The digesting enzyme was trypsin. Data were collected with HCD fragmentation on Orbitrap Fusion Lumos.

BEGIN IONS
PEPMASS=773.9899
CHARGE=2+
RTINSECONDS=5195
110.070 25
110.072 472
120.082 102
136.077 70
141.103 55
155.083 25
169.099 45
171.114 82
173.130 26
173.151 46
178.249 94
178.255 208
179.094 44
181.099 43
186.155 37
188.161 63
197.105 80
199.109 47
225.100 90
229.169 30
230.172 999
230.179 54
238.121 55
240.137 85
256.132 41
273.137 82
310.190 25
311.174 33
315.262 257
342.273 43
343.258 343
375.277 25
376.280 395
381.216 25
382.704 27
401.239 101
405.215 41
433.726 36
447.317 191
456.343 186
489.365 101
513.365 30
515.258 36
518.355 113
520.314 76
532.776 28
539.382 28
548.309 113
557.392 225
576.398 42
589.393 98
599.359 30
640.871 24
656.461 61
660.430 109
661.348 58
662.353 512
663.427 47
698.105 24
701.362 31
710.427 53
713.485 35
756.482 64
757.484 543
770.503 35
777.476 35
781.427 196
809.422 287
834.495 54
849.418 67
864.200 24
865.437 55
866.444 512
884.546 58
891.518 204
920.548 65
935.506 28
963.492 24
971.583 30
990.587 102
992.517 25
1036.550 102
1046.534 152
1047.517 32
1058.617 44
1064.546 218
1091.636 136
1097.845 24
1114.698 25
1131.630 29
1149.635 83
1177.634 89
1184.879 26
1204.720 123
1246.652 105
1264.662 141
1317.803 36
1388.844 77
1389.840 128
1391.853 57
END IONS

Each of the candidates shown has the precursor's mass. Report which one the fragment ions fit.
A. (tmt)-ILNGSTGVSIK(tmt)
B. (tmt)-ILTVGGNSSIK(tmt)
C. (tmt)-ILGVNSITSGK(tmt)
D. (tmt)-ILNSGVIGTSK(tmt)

B, peptide (tmt)-ILTVGGNSSIK(tmt). How many b and y ions match? 10 for A, 19 for B, 6 for C and 5 for D.

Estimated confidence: very strong, 99%
Interpreted peaks:
- 230.17: cleaved tag
- 315.26: a1
- 343.26: b1
- 376.28: y1
- 456.34: b2
- 489.37: y2
- 539.38: b3-H2O
- 557.39: b3
- 576.40: y3
- 656.46: b4
- 663.43: y4
- 713.49: b5
- 770.50: b6
- 777.48: y5
- 834.50: y6
- 884.55: b7
- 891.52: y7
- 971.58: b8
- 990.59: y8
- 1058.62: b9
- 1091.64: y9
- 1204.72: y10